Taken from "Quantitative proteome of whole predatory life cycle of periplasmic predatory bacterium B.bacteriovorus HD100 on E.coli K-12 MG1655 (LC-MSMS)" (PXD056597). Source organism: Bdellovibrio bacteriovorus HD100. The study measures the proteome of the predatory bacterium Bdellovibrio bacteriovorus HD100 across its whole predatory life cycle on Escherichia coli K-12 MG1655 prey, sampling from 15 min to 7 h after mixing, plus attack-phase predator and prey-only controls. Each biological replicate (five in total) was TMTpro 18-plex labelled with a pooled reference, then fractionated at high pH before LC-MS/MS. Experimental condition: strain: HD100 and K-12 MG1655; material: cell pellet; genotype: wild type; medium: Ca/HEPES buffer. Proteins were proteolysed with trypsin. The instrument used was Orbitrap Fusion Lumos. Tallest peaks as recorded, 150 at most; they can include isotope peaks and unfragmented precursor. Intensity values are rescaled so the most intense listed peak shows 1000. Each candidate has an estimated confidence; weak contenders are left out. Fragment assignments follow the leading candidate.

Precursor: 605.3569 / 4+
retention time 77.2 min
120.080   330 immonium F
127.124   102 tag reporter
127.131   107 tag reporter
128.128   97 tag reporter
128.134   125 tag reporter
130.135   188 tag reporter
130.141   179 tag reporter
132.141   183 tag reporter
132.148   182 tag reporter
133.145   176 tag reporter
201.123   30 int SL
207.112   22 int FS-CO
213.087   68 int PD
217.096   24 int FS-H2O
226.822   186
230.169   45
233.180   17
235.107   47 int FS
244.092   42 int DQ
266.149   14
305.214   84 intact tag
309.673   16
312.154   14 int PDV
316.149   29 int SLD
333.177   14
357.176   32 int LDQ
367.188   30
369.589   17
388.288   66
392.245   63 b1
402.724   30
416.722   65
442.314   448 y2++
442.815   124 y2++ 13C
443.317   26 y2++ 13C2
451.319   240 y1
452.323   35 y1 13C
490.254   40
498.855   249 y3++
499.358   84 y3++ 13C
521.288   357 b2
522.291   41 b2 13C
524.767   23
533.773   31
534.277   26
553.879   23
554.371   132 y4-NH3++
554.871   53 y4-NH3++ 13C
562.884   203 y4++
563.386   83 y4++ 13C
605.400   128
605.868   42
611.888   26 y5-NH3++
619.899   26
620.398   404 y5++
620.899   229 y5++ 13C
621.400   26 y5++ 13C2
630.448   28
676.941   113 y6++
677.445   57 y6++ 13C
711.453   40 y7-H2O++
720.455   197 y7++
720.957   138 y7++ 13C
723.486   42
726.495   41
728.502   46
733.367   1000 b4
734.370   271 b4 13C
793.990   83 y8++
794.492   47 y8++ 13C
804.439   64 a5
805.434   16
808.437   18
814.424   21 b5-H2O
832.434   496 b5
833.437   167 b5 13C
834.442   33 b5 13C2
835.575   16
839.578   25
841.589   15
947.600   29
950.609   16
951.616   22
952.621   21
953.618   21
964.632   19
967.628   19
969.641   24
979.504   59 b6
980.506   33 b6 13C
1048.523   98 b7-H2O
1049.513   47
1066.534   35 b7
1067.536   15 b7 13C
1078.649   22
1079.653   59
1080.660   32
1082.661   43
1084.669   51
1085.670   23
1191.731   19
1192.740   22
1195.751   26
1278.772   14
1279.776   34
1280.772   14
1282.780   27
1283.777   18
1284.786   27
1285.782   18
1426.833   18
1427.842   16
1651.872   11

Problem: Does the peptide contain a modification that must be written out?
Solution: Yes, it has a TMTpro tag on the N-terminus, a TMTpro tag on K12 and a TMTpro tag on K13.

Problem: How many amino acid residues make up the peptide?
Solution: 13 residues.

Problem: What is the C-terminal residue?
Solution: K (lysine).

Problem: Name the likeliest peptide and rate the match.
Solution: [TMTpro]-SEPDVFSLDQLK[TMTpro]K[TMTpro] [0.99]

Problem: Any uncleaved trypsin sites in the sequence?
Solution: Yes, 1; the enzyme did not cut after K12.

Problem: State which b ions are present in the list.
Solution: b1, b2, b4, b5, b6 and b7.

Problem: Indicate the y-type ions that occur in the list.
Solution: y1, y2, y3, y4, y5, y6, y7 and y8.

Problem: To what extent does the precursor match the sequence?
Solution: Theory gives m/z 605.3570; the error is then -0.1 ppm.